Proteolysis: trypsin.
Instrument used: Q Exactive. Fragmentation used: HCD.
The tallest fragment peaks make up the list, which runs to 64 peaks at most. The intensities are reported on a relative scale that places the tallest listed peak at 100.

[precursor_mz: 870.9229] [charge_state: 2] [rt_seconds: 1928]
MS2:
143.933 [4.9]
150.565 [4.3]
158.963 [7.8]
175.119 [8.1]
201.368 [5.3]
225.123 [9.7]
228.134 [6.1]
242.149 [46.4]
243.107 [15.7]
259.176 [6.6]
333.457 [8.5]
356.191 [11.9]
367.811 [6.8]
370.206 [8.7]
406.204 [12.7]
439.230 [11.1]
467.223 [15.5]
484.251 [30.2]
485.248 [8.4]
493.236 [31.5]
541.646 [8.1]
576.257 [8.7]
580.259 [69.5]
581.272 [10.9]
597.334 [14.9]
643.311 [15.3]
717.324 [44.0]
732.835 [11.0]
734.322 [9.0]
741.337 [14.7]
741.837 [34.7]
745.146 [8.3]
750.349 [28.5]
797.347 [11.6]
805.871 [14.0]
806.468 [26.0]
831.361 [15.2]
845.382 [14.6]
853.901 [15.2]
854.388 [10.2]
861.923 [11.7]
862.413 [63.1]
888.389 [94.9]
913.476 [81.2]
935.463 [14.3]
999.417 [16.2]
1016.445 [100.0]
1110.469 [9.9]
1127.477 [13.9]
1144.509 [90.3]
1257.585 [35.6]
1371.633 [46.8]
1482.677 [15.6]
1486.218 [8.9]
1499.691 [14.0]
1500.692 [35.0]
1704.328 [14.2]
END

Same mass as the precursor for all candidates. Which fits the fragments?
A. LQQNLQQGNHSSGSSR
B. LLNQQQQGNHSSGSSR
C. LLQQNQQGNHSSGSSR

A
Ion matches (b and y): 16 for A, 10 for B and 10 for C.

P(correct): 99%
Identified fragments: [(1016.45, "y10"), (888.39, "y9"), (1144.51, "y11"), (862.41, "prec-NH3++"), (1371.63, "y13"), (242.15, "b2"), (717.32, "y7"), (1257.59, "y12"), (741.84, "y14-NH3++"), (493.24, "y5"), (484.25, "b4"), (750.35, "y14++"), (999.42, "y10-NH3"), (243.11, "internal QN"), (1482.68, "y14-NH3"), (467.22, "b4-NH3"), (831.36, "y8"), (597.33, "b5"), (741.34, "y14-H2O++"), (1499.69, "y14"), (805.87, "y15-NH3++"), (1127.48, "y11-NH3"), (406.20, "y4"), (356.19, "internal QNL"), (861.92, "prec-H2O++"), (225.12, "b2-NH3"), (370.21, "b3"), (175.12, "y1"), (228.13, "internal NL")]